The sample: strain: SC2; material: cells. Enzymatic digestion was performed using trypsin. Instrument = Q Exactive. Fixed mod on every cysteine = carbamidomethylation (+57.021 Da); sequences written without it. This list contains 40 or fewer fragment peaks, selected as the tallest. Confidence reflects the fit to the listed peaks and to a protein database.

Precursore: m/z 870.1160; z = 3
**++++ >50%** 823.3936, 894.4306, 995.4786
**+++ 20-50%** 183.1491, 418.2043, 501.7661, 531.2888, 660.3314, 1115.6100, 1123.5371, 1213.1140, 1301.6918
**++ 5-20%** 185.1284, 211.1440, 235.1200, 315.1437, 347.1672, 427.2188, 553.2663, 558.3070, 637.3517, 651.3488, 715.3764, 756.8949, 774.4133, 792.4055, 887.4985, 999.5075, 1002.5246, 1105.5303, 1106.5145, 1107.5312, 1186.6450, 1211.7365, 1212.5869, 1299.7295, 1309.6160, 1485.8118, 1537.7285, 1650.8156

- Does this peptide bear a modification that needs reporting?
  No reportable modification.

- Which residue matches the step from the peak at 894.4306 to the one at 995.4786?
  The observed gap, 101.0480, agrees with the residue mass of threonine (T), 101.0477.

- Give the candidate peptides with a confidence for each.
  LAPLSEPHILDLWQTAYELAGDR
Reliability: confident

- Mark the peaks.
  - 183.15: int. PL-CO
- 185.13: b2
- 211.14: int. PL
- 235.12: int. PH
- 315.14: int. WQ
- 347.17: y3
- 418.20: y4
- 427.22: int. PLSE
- 531.29: y5
- 553.27: y10-H2O(2+)
- 660.33: y6
- 823.39: y7
- 894.43: y8
- 995.48: y9
- 999.51: y17(2+)
- 1105.53: y10-H2O
- 1106.51: y10-NH3
- 1123.54: y10
- 1186.65: b11
- 1299.73: b12
- 1309.62: y11
- 1485.81: b13
- 1537.73: y13
- 1650.82: y14